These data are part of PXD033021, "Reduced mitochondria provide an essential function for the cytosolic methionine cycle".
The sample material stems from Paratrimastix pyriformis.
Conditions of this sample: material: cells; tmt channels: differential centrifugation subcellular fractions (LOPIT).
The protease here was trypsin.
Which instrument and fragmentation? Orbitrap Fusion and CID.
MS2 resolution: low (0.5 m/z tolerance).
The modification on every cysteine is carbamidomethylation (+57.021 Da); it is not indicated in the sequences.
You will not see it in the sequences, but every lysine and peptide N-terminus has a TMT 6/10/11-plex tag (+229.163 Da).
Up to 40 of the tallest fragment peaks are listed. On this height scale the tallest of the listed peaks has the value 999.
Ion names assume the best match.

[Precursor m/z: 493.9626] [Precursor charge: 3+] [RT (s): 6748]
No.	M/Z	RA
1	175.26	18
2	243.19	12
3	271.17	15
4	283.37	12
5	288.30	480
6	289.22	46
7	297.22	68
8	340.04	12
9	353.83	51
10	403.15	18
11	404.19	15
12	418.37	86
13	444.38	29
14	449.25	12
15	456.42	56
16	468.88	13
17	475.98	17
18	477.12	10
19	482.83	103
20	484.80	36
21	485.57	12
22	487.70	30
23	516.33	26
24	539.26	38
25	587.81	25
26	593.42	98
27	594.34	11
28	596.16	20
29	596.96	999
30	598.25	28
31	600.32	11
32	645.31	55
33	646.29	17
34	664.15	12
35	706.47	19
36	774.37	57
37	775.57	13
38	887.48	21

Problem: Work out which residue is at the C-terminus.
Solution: Arginine, written R.

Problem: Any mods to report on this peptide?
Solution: No modifications to list.

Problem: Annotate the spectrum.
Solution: 288.30 (y(2) +LR), 516.33 (y(4) +LD), 645.31 (y(5) +E), 774.37 (y(6) +E), 887.48 (y(7) +L), 444.38 (y(7)++), 456.42 (b(2) +LL), 593.42 (b(3) +H), 297.22 (b(3)++), 353.83 (b(4)++ +L), 418.37 (b(5)++ +E), 482.83 (b(6)++ +E), 539.26 (b(7)++ +L), 596.96 (b(8)++ +D), 587.81 (b(8)-H2O++), 594.34 (b(3) M+1), 646.29 (y(5) M+1), 775.57 (y(6) M+1)

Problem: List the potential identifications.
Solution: LLHLEELDLR
Confidence: near certain

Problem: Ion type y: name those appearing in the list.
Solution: y2, y4, y5, y6 and y7.

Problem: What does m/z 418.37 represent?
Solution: m/z 418.37 corresponds to b(5)++, i.e. the first 5 residues (LLHLE), charge 2+.

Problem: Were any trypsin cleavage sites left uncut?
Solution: No missed sites.